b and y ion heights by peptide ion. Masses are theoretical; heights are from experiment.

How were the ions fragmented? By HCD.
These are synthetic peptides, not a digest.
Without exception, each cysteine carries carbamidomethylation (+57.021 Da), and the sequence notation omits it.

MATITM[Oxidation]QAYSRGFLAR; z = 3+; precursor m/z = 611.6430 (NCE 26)
mass=175.12, height=2 <y1+>
mass=203.08, height=22 <b2+>
mass=304.13, height=14 <b3+>
mass=403.74, height=1 <y7++>
mass=485.27, height=2 <y8++>
mass=584.81, height=7 <y10++>
mass=658.33, height=19 <y11++>
mass=708.86, height=100 <y12++>
mass=765.40, height=37 <y13++>
mass=815.92, height=91 <y14++>
mass=851.44, height=42 <y15++>

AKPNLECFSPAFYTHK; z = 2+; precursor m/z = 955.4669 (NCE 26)
mass=200.14, height=2 <b2+>
mass=284.17, height=9 <y2+>
mass=385.22, height=7 <y3+>
mass=524.32, height=3 <b5+>
mass=548.28, height=8 <y4+>
mass=653.36, height=3 <b6+>
mass=695.35, height=3 <y5+>
mass=813.39, height=2 <b7+>
mass=855.90, height=100 <y14++>
mass=863.44, height=12 <y7+>
mass=882.41, height=5 <b15++>
mass=950.47, height=11 <y8+>
mass=1047.49, height=5 <b9+>
mass=1097.54, height=6 <y9+>
mass=1257.57, height=11 <y10+>
mass=1386.61, height=7 <y11+>
mass=1525.71, height=2 <b13+>

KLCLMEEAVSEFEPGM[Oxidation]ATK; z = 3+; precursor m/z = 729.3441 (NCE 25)
mass=147.11, height=3 <y1+>
mass=242.19, height=1 <b2+>
mass=248.16, height=3 <y2+>
mass=310.66, height=13 <y6++>
mass=319.20, height=4 <y3+>
mass=388.20, height=1 <b6++>
mass=402.22, height=2 <b3+>
mass=448.71, height=5 <y8++>
mass=452.72, height=7 <b7++>
mass=466.23, height=1 <y4+>
mass=488.24, height=17 <b8++>
mass=515.30, height=5 <b4+>
mass=523.25, height=3 <y5+>
mass=537.77, height=8 <b9++>
mass=556.75, height=3 <y10++>
mass=581.29, height=8 <b10++>
mass=606.28, height=1 <y11++>
mass=620.31, height=100 <y6+>
mass=645.81, height=4 <b11++>
mass=646.34, height=6 <b5+>
mass=719.34, height=3 <b12++>
mass=749.35, height=30 <y7+>
mass=775.38, height=6 <b6+>
mass=783.86, height=2 <b13++>
mass=896.42, height=43 <y8+>
mass=904.43, height=21 <b7+>
mass=975.46, height=53 <b8+>
mass=1025.46, height=13 <y9+>
mass=1074.53, height=31 <b9+>
mass=1112.49, height=34 <y10+>
mass=1161.56, height=6 <b10+>
mass=1211.56, height=3 <y11+>
mass=1290.61, height=15 <b11+>
mass=1437.68, height=2 <b12+>
mass=1566.72, height=3 <b13+>